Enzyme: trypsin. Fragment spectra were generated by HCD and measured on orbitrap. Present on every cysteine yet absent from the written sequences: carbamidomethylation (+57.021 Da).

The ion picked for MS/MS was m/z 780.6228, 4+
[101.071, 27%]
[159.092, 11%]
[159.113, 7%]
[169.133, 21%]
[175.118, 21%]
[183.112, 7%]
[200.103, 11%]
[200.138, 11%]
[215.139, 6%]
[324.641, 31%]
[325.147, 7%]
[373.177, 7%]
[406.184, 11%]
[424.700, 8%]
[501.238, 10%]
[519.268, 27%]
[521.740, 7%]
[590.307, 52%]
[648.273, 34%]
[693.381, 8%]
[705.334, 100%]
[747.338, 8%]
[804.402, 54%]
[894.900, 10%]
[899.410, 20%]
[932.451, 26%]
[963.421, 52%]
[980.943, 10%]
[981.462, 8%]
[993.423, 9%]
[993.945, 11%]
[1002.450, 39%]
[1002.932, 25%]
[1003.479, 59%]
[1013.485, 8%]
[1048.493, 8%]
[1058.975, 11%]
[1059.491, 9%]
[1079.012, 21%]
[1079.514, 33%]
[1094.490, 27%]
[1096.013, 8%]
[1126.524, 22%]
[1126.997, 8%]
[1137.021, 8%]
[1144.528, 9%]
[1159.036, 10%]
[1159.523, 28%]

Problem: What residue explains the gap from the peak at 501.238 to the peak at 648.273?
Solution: The gap comes to 147.035. The residue that fits is methionine (M) with oxidation, residue mass 147.035.

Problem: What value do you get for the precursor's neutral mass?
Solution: The expression (m/z − 1.00728) × 4 evaluates to 3118.462 Da.

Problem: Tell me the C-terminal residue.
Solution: That is arginine (R).

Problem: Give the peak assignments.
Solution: y1+ +R 175.12 | y3+ +CA 406.18 | y4+ +L 519.27 | y5+ +A 590.31 | y6+ +D 705.33 | y7+ +V 804.40 | y8+ +Q 932.45 | y9+ +A 1003.48 | y19++ 1079.01 | b3+ +RSE 373.18 | b5+ +AG 501.24 | b6+ +M[Oxidation] 648.27 | b6++ 324.64 | b7+ +V 747.34 | b8++ +T 424.70 | b9+ +D 963.42 | b11+ +PV 1159.52 | b16++ 894.90 | b18++ +NT 1002.45 | b19++ +L 1058.98 | b20++ +A 1094.49 | b9-CH4SO+ 899.41 | b10-H2O++ 521.74 | b18-H2O++ 993.42 | b18-NH3++ 993.95 | int(AQ) 200.10 | int(TL) 215.14 | immonium Q 101.07 | y19++ iso1 1079.51

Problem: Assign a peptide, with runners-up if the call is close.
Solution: RSEAGM[Oxidation]VTDPVTCRPDNTLAQVDALCAR - near certain, 99%

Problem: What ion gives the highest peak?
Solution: m/z 705.334 is labelled y6+, which refers to the last 6 residues (DALCAR), charge 1+.